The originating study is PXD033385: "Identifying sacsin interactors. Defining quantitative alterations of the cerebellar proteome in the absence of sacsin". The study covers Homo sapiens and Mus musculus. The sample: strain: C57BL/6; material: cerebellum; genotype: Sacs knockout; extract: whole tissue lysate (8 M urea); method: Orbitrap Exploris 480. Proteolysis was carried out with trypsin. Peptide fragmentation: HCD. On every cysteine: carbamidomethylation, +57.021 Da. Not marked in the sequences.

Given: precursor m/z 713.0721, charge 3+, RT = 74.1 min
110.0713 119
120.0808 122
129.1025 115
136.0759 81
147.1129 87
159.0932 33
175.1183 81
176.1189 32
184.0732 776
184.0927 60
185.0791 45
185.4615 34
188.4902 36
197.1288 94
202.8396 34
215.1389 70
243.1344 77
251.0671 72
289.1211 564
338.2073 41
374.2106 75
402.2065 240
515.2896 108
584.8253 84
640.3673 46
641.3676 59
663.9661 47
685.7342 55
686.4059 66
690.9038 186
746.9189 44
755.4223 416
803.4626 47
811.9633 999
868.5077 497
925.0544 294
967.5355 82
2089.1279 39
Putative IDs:
#1 [Formyl]-LM[Oxidation]LLLEVISGERLPKPER, probability 0.35
Observed mass: 2136.194 Da
Annotated peaks: y1 at 175.1183, internal-LE-CO at 215.1389, internal-LE at 243.1344, b2 at 289.1211, b3-CH4SO at 338.2073, a3 at 374.2106, b3 at 402.2065, b4 at 515.2896, y10^2+ at 584.8253, y11^2+ at 641.3676, y12^2+ at 690.9038, y13-NH3^2+ at 746.9189, y13^2+ at 755.4223, y14^2+ at 811.9633, y15^2+ at 868.5077, y16^2+ at 925.0544